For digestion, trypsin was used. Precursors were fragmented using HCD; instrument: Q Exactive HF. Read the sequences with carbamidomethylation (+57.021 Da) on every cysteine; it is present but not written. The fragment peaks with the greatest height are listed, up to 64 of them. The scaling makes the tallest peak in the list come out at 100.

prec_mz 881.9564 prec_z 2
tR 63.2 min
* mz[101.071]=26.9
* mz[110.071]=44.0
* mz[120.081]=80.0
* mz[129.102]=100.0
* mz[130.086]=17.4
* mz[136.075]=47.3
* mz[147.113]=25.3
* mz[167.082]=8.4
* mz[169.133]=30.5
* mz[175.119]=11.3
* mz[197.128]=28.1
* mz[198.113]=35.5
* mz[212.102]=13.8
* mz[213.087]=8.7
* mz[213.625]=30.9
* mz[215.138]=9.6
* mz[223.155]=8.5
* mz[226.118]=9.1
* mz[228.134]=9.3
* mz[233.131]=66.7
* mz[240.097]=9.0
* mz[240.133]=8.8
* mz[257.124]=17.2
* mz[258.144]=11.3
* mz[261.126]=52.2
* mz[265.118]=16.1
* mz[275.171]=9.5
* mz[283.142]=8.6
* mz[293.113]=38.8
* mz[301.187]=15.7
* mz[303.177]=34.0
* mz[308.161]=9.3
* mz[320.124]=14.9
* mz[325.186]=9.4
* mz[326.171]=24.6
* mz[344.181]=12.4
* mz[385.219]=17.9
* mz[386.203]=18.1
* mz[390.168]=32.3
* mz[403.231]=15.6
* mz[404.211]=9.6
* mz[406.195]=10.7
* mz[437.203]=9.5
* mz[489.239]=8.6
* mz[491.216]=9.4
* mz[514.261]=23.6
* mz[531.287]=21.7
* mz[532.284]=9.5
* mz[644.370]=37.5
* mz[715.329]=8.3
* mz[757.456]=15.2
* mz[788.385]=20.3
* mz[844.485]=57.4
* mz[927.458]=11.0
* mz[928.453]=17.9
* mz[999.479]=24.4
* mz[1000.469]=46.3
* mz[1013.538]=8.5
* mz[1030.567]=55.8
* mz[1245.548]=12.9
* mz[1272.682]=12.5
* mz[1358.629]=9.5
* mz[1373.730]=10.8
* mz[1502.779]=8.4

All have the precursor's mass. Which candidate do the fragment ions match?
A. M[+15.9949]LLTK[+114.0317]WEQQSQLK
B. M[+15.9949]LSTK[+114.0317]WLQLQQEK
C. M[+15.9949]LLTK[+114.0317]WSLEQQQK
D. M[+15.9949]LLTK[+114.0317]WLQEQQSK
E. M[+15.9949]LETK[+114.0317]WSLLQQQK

Result: E, M[+15.9949]LETK[+114.0317]WSLLQQQK. Matched b and y fragment ions: 3 for A, 4 for B, 6 for C, 3 for D and 14 for E.

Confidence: 0.90
Ion assignments: 129.102 (y1-H2O); 233.131 (a2); 844.485 (y7); 1030.567 (y8); 261.126 (b2); 644.370 (y5); 390.168 (b3); 197.128 (b2-CH4SO); 101.071 (imm(Q)); 147.113 (y1); 326.171 (b3-CH4SO); 514.261 (y4-NH3); 531.287 (y4); 386.203 (y3-NH3); 385.219 (y3-H2O); 130.086 (y1-NH3); 403.231 (y3); 757.456 (y6); 1272.682 (y9); 344.181 (internal LET); 258.144 (y2-NH3); 1373.730 (y10); 275.171 (y2); 491.216 (b4); 1013.538 (y8-NH3); 1502.779 (y11); 715.329 (b5-H2O)